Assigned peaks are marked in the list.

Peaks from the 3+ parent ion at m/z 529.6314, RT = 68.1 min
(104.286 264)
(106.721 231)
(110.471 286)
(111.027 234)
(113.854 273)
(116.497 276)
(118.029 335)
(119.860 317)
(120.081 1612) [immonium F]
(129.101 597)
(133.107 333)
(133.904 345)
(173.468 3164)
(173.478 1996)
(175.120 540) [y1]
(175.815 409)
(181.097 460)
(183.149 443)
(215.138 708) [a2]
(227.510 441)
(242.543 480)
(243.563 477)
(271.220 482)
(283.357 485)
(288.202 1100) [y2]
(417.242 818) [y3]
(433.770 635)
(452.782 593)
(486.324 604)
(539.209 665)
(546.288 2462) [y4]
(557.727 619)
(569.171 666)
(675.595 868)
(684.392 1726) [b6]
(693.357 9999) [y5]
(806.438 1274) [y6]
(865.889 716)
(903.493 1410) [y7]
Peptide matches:
#1 LEKELAPLFEELR - very strong
Theoretical neutral mass: 1585.8716 Da | Error: +0.5 ppm | Bonds covered: 7 of 12 | Source protein: Ragulator complex protein LAMTOR3 (LAMTOR3, Q9UHA4) | Protein's organism: Homo sapiens | Measured neutral mass: 1585.872 Da

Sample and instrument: Sample from Homo sapiens. Peptides presented by HLA-DQ8 were immunopurified from one EBV-transformed B lymphoblastoid cell line to identify linear, spliced and modified peptides. The design is a single sample split into HPLC fractions, with no comparison between conditions. Conditions of this sample: material: B lymphoblastoid cells (EBV-transformed), HLA-DQ8 immunopurified peptides; extract: anti-HLA-DQ immunoaffinity, acid elution. Undigested sample; no protease applied. The mass spectrometer used for acquisition was Orbitrap Fusion.